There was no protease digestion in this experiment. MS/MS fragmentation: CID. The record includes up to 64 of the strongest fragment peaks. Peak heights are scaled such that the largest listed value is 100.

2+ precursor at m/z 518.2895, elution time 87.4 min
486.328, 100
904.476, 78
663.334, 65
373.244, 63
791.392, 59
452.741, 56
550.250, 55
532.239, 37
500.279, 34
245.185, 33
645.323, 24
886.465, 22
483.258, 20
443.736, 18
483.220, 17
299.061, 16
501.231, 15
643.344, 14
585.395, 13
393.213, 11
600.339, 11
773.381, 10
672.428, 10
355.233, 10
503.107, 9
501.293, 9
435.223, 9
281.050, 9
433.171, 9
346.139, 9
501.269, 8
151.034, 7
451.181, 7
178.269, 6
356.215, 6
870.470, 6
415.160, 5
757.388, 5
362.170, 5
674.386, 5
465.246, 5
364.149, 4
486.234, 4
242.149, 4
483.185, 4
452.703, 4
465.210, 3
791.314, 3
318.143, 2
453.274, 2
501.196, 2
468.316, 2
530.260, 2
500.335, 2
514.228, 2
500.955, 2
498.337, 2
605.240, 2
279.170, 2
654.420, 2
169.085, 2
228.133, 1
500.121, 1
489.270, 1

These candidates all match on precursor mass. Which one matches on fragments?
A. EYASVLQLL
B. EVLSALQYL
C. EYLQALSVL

Candidate A, EYASVLQLL.

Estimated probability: 99%
Annotated peaks: 242.15 int. LQ, 245.19 y2, 346.14 b3-H2O, 355.23 y3-H2O, 356.22 y3-NH3, 364.15 b3, 373.24 y3, 433.17 b4-H2O, 451.18 b4, 468.32 y4-H2O, 486.33 y4, 532.24 b5-H2O, 550.25 b5, 585.40 y5, 645.32 b6-H2O, 654.42 y6-H2O, 663.33 b6, 672.43 y6, 773.38 b7-H2O, 791.39 b7, 886.47 b8-H2O, 904.48 b8